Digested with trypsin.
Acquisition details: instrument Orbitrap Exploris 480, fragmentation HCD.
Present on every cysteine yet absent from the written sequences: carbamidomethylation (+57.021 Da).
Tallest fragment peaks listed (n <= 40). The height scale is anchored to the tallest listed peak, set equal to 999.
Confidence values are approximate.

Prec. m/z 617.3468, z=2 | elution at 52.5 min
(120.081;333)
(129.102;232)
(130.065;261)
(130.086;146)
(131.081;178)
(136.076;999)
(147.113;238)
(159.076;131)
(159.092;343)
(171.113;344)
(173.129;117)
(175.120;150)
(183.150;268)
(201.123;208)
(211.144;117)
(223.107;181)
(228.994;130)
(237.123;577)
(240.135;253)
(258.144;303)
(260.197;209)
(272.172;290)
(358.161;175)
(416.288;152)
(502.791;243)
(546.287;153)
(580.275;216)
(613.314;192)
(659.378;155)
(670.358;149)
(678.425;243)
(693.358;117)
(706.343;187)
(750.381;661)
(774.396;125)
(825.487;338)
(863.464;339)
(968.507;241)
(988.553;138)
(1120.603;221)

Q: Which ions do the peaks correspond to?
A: y1 (147.113); y6 (580.275); y7 (693.358); y8 (750.381); y9 (863.464); y12 (1120.603); b2 (171.113); b3 (258.144); y1-H2O (129.102); y1-NH3 (130.086); b3-H2O (240.135)

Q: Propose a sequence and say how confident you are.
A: IGSLLGLSGASMK 99%

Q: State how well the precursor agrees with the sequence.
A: Referenced to the computed m/z of 617.3472, the error is -0.7 ppm.